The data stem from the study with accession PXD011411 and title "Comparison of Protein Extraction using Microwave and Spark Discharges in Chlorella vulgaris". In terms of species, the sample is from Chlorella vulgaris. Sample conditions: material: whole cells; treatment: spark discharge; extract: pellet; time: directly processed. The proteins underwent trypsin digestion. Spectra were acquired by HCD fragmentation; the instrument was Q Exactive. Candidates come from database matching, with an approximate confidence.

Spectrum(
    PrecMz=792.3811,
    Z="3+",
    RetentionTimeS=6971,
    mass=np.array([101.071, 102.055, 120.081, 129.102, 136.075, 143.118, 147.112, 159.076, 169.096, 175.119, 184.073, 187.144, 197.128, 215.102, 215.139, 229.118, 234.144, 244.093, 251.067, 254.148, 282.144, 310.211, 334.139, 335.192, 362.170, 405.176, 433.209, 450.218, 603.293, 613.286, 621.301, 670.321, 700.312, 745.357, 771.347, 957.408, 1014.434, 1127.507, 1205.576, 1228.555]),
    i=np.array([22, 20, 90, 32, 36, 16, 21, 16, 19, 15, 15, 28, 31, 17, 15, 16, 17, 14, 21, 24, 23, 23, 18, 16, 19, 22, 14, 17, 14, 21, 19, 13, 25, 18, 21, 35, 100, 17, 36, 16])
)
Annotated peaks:
102.06,immonium E
120.08,immonium F
129.10,y1-H2O
136.08,immonium Y
147.11,y1
159.08,internal-TG
187.14,internal-TL-CO
197.13,internal-TL-H2O
215.10,b2
215.14,internal-TL
229.12,internal-VE
234.14,y2
244.09,internal-GGE
334.14,internal-DFA
335.19,y3
362.17,b3
405.18,internal-DFAA
433.21,b4
450.22,y4
613.29,y5
700.31,y6
745.36,b8-H2O
771.35,y7
957.41,y9
1014.43,y10
1127.51,y11
1228.56,y12
Candidates, best first: {"VDFAATTGVEGVTLGGEASYDTSK": "very strong, 99%"}
Elemental formula: C102H159N25O40; Calculated monoisotopic mass: 2374.1176 Da; Share of listed intensity explained: 73%; Cleavages seen: 14 of 23; Source protein: Uncharacterized protein (D9Q98_002867, A0A9D4TUC4); Position in protein: 131-154; Precursor neutral mass: 2374.121 Da; Order not fixed by the main ion series: V1-D2, A5-V12, G16-E17